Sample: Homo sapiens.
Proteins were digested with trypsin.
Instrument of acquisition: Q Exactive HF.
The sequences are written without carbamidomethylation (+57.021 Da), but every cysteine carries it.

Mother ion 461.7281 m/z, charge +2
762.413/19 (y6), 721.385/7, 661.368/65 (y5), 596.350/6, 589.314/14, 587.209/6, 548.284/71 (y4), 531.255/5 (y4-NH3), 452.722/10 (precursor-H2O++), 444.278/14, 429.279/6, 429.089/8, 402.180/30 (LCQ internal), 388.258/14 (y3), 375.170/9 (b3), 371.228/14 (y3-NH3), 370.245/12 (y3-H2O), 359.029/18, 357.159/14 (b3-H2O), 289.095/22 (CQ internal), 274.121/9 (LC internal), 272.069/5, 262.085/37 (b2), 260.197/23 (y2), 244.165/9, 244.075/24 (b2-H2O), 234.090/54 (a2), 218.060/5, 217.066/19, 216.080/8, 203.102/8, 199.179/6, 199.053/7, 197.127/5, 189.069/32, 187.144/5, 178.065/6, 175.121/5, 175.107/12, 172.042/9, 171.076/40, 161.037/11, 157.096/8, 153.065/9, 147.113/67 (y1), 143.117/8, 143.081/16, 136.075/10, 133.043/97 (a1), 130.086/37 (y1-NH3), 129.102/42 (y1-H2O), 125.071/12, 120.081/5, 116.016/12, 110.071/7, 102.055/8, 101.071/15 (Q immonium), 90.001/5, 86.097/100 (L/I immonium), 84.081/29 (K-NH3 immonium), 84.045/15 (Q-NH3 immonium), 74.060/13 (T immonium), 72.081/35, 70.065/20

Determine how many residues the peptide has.
Length: 7 residues.

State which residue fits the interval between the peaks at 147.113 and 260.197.
The residue matching the gap of 113.084 is leucine or isoleucine (L/I), residue mass 113.084.

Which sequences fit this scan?
- CTLCQIK | 99%

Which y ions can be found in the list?
y1, y2, y3, y4, y5 and y6.